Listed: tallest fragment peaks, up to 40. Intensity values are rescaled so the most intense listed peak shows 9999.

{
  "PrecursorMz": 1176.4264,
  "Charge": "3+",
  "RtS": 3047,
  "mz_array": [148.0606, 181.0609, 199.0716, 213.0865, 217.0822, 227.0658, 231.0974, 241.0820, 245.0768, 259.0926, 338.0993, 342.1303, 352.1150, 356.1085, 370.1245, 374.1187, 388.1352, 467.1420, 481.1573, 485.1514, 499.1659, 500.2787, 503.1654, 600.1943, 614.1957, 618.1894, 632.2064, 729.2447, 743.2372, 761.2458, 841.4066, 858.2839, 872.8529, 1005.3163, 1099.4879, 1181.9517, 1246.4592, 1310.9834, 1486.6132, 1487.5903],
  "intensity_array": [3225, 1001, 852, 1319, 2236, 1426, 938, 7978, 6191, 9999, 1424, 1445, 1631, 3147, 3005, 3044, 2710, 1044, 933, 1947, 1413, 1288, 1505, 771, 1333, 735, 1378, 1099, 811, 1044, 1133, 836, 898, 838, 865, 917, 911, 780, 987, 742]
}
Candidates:
1) KKNEPEDEEEEEEEEEDEDEEEEEEDEE, weak, 60%
2) something unlisted, weak, 40%
Identified fragments:
  259.0926 y2-H2O+
  148.0606 y1+
  374.1187 y3-H2O+
  370.1245 int. EEE-H2O
  388.1352 int. EEE
  503.1654 y4-H2O+
  342.1303 int. PED
  632.2064 y5-H2O+
  500.2787 b4+
  841.4066 b7+
  761.2458 y6-H2O+
  1486.6132 b12+
  872.8529 b14++
  1099.4879 b9+

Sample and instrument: The sample under study is from Equus caballus. The sample was digested using trypsin. Fragmentation method: HCD.